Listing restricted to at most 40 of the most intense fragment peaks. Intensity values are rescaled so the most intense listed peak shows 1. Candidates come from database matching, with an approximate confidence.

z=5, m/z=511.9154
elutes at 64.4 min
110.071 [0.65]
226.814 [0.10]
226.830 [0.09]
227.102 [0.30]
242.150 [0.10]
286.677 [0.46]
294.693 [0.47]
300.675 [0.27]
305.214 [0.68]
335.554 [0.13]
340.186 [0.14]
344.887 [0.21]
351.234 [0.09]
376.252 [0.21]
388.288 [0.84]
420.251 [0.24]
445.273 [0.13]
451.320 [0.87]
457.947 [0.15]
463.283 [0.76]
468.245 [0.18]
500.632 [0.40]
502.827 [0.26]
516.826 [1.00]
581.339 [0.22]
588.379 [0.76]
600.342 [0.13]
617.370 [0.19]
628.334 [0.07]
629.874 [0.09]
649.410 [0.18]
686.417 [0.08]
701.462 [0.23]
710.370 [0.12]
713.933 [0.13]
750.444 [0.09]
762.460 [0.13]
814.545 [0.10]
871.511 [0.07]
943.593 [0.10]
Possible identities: {"[TMTpro]-ASHK[TMTpro]PEIQIELLHK[TMTpro]": "confident"}
Modifications: a TMTpro tag on the N-terminus, a TMTpro tag on K4 and a TMTpro tag on K14
Residues whose order the peaks leave open: none
Peak assignments:
451.320,y1
588.379,y2
294.693,y2²⁺
701.462,y3
351.234,y3²⁺
814.545,y4
943.593,y5
649.410,y8²⁺
713.933,y9²⁺
762.460,y10²⁺
376.252,b1
463.283,b2
600.342,b3
300.675,b3²⁺
516.826,b4²⁺
344.887,b4³⁺
629.874,b6²⁺
420.251,b6³⁺
686.417,b7²⁺
457.947,b7³⁺
750.444,b8²⁺
500.632,b8³⁺
871.511,b10²⁺
581.339,b10³⁺
445.273,b2-H2O
227.102,internal PE
242.150,internal IQ
340.186,internal PEI
468.245,internal PEIQ
710.370,internal PEIQIE
110.071,immonium H
305.214,cleaved tag

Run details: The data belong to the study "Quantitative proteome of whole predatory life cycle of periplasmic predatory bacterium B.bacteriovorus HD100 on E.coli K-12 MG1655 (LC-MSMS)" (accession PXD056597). Material from Bdellovibrio bacteriovorus HD100 was analysed. Experimental condition: strain: HD100 and K-12 MG1655; material: cell pellet; genotype: wild type; medium: Ca/HEPES buffer. enzyme=trypsin. Recorded on Orbitrap Fusion Lumos.